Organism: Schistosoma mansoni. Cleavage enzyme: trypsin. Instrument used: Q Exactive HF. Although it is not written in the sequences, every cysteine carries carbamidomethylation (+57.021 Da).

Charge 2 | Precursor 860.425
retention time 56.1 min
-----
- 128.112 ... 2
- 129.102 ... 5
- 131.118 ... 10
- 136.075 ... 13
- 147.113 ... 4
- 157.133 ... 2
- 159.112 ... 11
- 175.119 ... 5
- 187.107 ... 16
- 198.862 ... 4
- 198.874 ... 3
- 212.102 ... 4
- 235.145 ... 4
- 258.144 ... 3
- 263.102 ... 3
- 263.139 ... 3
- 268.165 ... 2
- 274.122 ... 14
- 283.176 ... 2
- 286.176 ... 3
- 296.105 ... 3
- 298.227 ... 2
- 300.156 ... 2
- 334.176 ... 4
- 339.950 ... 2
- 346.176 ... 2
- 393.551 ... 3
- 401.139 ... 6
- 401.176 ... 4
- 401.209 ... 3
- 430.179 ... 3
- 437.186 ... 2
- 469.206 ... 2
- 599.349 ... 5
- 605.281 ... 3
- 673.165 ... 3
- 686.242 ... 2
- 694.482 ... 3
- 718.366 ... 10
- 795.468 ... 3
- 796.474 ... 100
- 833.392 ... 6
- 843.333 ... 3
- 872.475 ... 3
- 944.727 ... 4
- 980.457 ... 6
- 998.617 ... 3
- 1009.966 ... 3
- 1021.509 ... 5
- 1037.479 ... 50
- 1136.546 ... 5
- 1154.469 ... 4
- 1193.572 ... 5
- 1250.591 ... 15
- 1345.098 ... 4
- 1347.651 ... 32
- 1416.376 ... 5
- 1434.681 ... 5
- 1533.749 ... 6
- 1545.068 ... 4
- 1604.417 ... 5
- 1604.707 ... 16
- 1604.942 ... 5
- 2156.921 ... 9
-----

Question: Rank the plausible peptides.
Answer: SVVSPGGVGFDINCGVR, 99%

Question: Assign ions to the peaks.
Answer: y9 1037.479, y13 1347.651, b2 187.107, y12 1250.591, a2 159.112, y6 718.366, y8 980.457, y7 833.392, y15 1533.749, y11 1193.572, y10 1136.546, y1 175.119, y14 1434.681, int PGG 212.102, b3 286.176, y5 605.281, b3-H2O 268.165

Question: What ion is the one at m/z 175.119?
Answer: m/z 175.119: y1, the last residue (R), charge 1+.

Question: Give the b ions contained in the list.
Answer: b2 and b3.

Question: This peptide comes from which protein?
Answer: RNA-splicing ligase RtcB homolog (A0A3Q0KHV1), residues 109 to 125.